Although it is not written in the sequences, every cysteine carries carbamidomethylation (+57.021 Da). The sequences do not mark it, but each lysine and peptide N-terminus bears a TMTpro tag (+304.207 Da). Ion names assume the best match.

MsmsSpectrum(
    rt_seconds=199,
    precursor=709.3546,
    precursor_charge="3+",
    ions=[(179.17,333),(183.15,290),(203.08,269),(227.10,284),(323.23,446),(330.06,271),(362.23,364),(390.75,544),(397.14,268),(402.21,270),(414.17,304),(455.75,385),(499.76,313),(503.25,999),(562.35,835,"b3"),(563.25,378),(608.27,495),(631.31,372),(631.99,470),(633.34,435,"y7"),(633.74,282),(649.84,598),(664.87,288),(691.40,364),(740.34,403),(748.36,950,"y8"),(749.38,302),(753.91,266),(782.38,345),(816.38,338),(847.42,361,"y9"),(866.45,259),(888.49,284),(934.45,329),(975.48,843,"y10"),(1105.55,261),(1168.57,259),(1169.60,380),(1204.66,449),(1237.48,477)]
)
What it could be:
1. VSAMDNTQQVDGSASVGR | 90%
Modified residues: only the fixed ones
Monoisotopic mass: 2125.0394 Da
Cleavages seen: 5 of 17
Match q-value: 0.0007
Source protein: Band 4.1-like protein 1 (EPB41L1, Q9H4G0)
Organism: Homo sapiens
Neutral mass: 2125.042 Da

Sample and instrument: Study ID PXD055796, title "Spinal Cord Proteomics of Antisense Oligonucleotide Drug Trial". The sample material stems from Homo sapiens. Experimental condition: run type: fraction series; material: spinal cord tissue; extract: high-pH reversed-phase peptide fraction; fraction: 54. The digestion used trypsin. MS2 spectra: HCD, acquired on Orbitrap Astral.